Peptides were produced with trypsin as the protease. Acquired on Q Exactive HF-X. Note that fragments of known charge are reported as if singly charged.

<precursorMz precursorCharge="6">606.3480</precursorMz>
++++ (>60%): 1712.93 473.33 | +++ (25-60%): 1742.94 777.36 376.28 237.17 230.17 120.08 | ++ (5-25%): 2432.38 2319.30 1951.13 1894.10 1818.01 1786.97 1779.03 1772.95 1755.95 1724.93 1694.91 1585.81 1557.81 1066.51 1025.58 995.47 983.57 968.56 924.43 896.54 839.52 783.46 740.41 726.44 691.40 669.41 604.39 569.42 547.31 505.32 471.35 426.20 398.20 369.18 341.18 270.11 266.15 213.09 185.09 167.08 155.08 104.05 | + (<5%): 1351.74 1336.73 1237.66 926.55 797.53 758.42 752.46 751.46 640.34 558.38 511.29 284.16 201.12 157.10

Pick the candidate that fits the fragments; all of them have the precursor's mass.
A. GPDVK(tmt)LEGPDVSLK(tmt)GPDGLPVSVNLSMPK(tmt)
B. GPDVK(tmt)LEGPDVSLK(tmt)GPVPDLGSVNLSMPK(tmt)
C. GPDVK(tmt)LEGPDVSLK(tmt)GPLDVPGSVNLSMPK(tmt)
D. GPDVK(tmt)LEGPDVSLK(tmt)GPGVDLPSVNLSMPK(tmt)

Option: D; peptide: GPDVK(tmt)LEGPDVSLK(tmt)GPGVDLPSVNLSMPK(tmt). Compare the matched b and y ions: 15 for A, 15 for B, 15 for C and 17 for D.

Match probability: 99%
Ion assignments:
473.33  y2
376.28  y1
230.17  tag ion
237.17  y2²⁺
2319.30  b19
1894.10  b14
270.11  b3
968.56  b7
104.05  M immonium
398.20  internal PSVN
1951.13  b15
369.18  b4
726.44  b5
691.40  y4
669.41  internal PDVK(tmt)
1025.58  b8
266.15  internal PSV-H2O
341.18  a4
155.08  b2
2432.38  b20
839.52  b6
1237.66  b10
511.29  internal PSVNL
284.16  internal PSV
558.38  internal SLK(tmt)
1336.73  b11